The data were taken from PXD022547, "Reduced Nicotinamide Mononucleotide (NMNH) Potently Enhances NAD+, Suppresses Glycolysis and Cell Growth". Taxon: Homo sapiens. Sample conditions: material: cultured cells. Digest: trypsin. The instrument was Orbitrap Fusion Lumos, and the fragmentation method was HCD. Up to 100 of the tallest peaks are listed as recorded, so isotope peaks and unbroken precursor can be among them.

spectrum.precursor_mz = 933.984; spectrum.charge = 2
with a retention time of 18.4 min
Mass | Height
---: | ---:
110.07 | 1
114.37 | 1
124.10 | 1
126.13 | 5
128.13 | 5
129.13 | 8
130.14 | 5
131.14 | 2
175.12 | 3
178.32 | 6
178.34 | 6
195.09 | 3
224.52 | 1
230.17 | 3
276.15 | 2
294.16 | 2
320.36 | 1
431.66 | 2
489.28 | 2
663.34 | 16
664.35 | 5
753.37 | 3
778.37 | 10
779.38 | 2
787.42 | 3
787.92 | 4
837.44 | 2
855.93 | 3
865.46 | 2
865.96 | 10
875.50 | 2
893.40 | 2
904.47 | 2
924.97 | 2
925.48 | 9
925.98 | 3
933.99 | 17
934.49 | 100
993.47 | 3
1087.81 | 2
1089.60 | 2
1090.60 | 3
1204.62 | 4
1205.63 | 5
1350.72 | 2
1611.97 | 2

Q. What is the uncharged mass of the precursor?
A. 1865.953 Da, which is the difference m/z − 1.00728 multiplied by 2.

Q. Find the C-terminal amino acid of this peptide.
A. The residue is arginine (R).

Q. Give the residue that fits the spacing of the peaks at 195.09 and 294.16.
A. With a residue mass of 99.07, valine (V) matches the gap of 99.07.

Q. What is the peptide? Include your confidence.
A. HGVSHK(tmt)VDDSSGSIGR
Assignment confidence: 0.99
Not ruled out: nothing close

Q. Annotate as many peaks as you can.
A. 175.12 y1; 489.28 y5; 663.34 y7; 778.37 y8; 893.40 y9; 787.42 y13^2; 865.46 y15^2; 195.09 b2; 294.16 b3; 875.50 b6; 1089.60 b8; 1204.62 b9; 276.15 b3-H2O; 753.37 b13-NH3^2; 924.97 p-H2O^2; 925.48 p-NH3^2; 933.99 p^2; 110.07 immonium H; 230.17 cleaved tag; 126.13 reporter ion; 128.13 reporter ion; 129.13 reporter ion; 130.14 reporter ion; 131.14 reporter ion; 664.35 y7 isotope; 779.38 y8 isotope; 787.92 y13^2 isotope; 925.98 p-NH3^2 isotope; 1205.63 b9 isotope

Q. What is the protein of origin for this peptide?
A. Glycine--tRNA ligase (GARS1, P41250), residues 641 to 656.

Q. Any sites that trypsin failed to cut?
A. The chain stayed uncut after K6, which makes 1.